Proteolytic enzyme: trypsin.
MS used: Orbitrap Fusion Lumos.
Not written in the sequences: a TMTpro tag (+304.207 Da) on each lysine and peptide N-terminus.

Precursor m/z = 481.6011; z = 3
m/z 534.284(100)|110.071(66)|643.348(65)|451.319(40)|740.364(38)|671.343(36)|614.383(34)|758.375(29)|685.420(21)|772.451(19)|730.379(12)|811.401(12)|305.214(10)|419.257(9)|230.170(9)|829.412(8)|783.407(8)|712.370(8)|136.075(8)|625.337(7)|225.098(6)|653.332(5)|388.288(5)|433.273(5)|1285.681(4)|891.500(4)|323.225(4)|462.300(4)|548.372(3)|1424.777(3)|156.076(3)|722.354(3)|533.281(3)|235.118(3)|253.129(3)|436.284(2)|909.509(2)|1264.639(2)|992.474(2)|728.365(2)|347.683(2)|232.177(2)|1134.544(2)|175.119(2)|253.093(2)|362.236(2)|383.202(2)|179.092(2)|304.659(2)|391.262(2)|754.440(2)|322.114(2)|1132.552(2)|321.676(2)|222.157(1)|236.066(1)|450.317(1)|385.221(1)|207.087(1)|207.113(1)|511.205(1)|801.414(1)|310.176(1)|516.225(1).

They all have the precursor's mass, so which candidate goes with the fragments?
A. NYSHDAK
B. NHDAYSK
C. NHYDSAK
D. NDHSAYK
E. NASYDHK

Result: D, NDHSAYK. Series b and y, matched ions: 3 for A, 5 for B, 3 for C, 11 for D and 3 for E.

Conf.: very high
What each peak is:
y1: 451.319
y2: 614.383
y3: 685.420
y4: 772.451
y5: 909.509
b1: 419.257
b2: 534.284
b3: 671.343
b4: 758.375
b5: 829.412
b6: 992.474
y4-H2O: 754.440
y5-H2O: 891.500
b3-H2O: 653.332
b4-H2O: 740.364
b5-H2O: 811.401
a1: 391.262
a3: 643.348
a4: 730.379
a5: 801.414
internal HS-H2O: 207.087
internal HS: 225.098
internal DH: 253.093
H immonium: 110.071
Y immonium: 136.075
cleaved tag: 305.214